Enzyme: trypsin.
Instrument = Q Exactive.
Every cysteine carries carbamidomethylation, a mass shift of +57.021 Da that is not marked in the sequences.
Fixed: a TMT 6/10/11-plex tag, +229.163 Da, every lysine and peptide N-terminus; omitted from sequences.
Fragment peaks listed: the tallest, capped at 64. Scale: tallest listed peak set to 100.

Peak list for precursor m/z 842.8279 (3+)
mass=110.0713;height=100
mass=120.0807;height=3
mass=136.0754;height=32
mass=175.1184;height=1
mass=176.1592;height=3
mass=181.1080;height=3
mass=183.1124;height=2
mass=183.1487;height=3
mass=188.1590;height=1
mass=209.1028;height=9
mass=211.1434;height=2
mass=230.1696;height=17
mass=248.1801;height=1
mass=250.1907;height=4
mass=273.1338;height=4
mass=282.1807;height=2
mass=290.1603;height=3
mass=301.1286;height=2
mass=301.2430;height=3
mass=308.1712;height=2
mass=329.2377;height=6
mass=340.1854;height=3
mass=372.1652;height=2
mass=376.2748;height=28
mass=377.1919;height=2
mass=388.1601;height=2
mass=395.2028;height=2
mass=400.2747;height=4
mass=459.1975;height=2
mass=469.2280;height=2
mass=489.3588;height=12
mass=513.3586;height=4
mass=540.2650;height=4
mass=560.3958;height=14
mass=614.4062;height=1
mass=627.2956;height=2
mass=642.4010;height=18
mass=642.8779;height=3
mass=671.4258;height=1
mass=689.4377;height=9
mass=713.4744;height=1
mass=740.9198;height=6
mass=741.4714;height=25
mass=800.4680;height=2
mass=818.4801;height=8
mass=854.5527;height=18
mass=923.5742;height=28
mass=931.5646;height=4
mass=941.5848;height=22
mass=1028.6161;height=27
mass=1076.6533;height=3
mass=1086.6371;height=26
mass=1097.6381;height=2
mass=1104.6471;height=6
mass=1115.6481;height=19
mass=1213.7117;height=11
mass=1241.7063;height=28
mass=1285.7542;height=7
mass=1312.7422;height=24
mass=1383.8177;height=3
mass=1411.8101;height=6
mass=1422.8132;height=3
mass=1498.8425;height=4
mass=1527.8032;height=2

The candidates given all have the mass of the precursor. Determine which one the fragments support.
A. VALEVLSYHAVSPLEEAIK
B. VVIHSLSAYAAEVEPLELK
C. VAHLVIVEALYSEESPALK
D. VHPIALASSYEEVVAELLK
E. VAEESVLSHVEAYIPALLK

Answer: A, VALEVLSYHAVSPLEEAIK. b and y ions with a match: 22 for A, 3 for B, 5 for C, 4 for D and 4 for E.

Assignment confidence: 99%
Matched peaks: 110.07: imm(H) | 136.08: imm(Y) | 181.11: internal-HA-CO | 183.15: internal-PL-CO | 209.10: internal-HA | 211.14: internal-PL | 230.17: whole tag | 273.13: internal-YH-CO | 301.13: internal-YH | 301.24: a1 | 308.17: internal-HAV | 329.24: b1 | 340.19: internal-PLE | 372.17: internal-YHA | 376.27: y1 | 388.16: internal-SYH | 395.20: internal-HAVS | 400.27: b2 | 459.20: internal-SYHA | 469.23: internal-PLEE | 489.36: y2 | 513.36: b3 | 540.27: internal-PLEEA | 560.40: y3 | 614.41: a4 | 642.40: b4 | 671.43: y4-H2O | 689.44: y4 | 713.47: a5 | 740.92: b12-H2O^2 | 741.47: b5 | 800.47: y5-H2O | 818.48: y5 | 854.55: b6 | 923.57: b7-H2O | 931.56: y6 | 941.58: b7 | 1028.62: y7 | 1076.65: a8 | 1086.64: b8-H2O | 1097.64: y8-H2O | 1104.65: b8 | 1115.65: y8 | 1213.71: a9 | 1241.71: b9 | 1285.75: y10 | 1312.74: b10 | 1383.82: a11 | 1411.81: b11 | 1422.81: y11 | 1498.84: b12